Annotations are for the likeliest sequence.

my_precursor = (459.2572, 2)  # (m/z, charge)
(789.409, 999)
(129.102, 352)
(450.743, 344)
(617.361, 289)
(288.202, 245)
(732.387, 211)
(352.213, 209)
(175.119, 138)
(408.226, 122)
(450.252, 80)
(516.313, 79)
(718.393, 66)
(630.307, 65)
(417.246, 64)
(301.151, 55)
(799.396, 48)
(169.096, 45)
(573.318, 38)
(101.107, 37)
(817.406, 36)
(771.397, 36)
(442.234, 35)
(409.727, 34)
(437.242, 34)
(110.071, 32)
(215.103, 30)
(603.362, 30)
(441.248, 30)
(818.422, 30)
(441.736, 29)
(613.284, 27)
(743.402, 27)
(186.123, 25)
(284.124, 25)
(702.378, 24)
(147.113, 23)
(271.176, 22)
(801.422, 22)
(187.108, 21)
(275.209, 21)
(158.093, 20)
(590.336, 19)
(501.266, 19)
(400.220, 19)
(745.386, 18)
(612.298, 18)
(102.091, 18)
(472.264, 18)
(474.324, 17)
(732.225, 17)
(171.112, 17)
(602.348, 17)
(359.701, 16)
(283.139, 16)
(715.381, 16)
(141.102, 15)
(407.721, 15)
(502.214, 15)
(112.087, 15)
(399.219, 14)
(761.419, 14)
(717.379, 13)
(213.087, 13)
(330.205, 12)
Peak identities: 101.107 a1 | 112.087 imm(R-NH3) | 158.093 y1-NH3 | 169.096 b2-NH3 | 175.119 y1 | 186.123 b2 | 271.176 y2-NH3 | 283.139 b3-H2O | 284.124 b3-NH3 | 288.202 y2 | 301.151 b3 | 400.220 y3-NH3 | 417.246 y3 | 450.252 precursor-H2O++ | 450.743 precursor-NH3++ | 501.266 b5 | 516.313 y4 | 612.298 b6-H2O | 613.284 b6-NH3 | 617.361 y5 | 630.307 b6 | 732.387 y6 | 771.397 y7-H2O | 789.409 y7
Proposed sequence: KGDTVEIR 99%
Monoisotopic mass: 916.4978 Da
Error: +2.2 ppm
Intensity explained: 65%
Cleavages seen: 7 of 7
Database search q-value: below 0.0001
Taxon: Akkermansia muciniphila
Measured neutral mass: 916.500 Da

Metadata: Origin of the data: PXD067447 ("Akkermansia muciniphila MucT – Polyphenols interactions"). The sample is from Akkermansia muciniphila ATCC BAA-835. Digestion was done with trypsin. Acquisition: HCD on Orbitrap Exploris 480.